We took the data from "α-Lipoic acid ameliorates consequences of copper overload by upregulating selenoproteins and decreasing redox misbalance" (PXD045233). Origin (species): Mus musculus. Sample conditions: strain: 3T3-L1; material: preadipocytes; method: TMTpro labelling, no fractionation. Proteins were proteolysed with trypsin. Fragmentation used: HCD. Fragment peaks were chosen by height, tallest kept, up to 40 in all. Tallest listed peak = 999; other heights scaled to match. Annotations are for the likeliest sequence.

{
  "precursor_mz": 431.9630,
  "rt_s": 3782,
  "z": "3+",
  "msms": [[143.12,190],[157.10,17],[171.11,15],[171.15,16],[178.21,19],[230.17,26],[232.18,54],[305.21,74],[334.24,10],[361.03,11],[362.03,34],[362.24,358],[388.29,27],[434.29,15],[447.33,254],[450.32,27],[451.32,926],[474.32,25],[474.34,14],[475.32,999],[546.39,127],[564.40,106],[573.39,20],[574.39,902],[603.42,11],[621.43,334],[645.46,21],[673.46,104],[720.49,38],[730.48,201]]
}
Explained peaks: 143.12 internal GI-CO, 157.10 internal VG, 171.11 internal GI, 305.21 cleaved tag, 334.24 a1, 362.24 b1, 434.29 y1-NH3, 447.33 a2, 451.32 y1, 475.32 b2, 546.39 a3, 564.40 y2, 574.39 b3, 603.42 y3-H2O, 621.43 y3, 645.46 a4, 673.46 b4, 720.49 y4, 730.48 b5
Match: (tmtpro)-GIVVGIK(tmtpro) - confident
PTMs: a TMTpro tag on the N-terminus and a TMTpro tag on K7 | Mass error: -0.4 ppm | Share of listed intensity explained: 94% | Bond coverage: 6 of 6 | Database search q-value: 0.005 | Observed mass: 1292.867 Da | Order not shown by the fragments: none